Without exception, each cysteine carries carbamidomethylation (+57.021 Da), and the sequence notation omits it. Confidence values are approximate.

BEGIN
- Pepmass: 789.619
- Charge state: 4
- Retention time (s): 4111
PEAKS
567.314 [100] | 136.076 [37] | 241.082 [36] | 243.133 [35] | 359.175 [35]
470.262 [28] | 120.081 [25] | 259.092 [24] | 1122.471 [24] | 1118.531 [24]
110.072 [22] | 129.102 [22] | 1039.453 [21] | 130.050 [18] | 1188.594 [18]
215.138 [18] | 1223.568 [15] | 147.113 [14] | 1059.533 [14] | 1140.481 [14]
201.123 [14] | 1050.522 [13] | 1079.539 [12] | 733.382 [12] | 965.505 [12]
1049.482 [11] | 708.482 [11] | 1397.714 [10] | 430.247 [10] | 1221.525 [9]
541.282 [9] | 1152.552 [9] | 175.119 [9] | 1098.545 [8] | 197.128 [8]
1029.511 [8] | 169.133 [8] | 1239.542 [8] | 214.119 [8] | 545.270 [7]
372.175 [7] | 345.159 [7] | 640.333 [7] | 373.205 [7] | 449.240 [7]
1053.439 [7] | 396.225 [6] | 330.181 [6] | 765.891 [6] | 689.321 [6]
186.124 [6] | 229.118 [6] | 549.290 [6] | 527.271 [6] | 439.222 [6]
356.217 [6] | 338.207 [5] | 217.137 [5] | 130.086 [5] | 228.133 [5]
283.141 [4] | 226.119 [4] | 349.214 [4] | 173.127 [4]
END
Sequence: (+42.01)-SELNTDHVDSVEEELEVESNYKPPPEK
Match confidence: high
Could also be: none found
PTMs: acetylation on the N-terminus; Molecular formula: C135H207N33O54; Monoisotopic mass: 3154.4466 Da; Matched intensity: 56%; Bonds covered: 12 of 26; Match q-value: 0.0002; Species: Apis mellifera
Ions assigned: imm(H) = 110.072; y_1-H2O = 129.102; b_1 = 130.050; y_1-NH3 = 130.086; imm(Y) = 136.076; y_1 = 147.113; int. VE-CO = 201.123; int. EL-CO = 215.138; int. LN = 228.133; int. VE = 229.118; b_2-H2O = 241.082; int. EL = 243.133; b_2 = 259.092; b_3 = 372.175; y_3 = 373.205; y_4 = 470.262; y_5 = 567.314; b_9 = 1053.439; y_9 = 1059.533; b_10-H2O = 1122.471; b_10 = 1140.481; y_10 = 1188.594; b_11-H2O = 1221.525; b_11 = 1239.542

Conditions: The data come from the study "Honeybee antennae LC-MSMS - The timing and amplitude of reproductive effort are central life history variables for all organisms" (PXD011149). This one is from Apis mellifera. Proteolytic enzyme: trypsin. The spectra were recorded on Q Exactive.